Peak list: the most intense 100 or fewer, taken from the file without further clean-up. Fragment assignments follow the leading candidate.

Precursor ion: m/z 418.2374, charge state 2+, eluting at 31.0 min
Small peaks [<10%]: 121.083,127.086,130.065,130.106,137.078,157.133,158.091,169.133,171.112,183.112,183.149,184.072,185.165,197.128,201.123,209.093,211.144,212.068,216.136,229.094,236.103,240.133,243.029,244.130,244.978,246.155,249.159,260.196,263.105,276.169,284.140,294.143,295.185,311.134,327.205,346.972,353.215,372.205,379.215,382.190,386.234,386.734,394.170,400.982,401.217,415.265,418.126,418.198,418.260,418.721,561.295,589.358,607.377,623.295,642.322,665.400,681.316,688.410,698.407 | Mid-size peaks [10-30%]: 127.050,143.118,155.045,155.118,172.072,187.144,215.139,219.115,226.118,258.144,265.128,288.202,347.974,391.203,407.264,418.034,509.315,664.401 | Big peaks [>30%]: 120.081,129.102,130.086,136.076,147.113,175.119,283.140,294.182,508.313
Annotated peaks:
147.113	y1 +K
294.182	y2 +F
407.264	y3 +L
508.313	y4 +T
607.377	y5 +V
664.401	y6 +G
172.072	b2 +GN
229.094	b3 +G
129.102	y1-H2O
130.086	y1-NH3
276.169	y2-H2O
155.045	b2-NH3
212.068	b3-NH3
311.134	b4-NH3
240.133	internal-GVT-H2O
258.144	internal-GVT
120.081	imm F
121.083	imm F M+1
130.106	y1-H2O M+1
295.185	y2 M+1
509.315	y4 M+1
665.400	y6 M+1
Hits:
1. GNGVTLFK [confident]
Formula: C38H62N10O11
Error: +0.4 ppm
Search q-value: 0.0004

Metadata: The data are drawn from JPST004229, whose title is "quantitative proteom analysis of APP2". Sample species: Arabidopsis thaliana. The proteins were cleaved with trypsin. Precursors were fragmented using HCD; instrument: Orbitrap Exploris 480.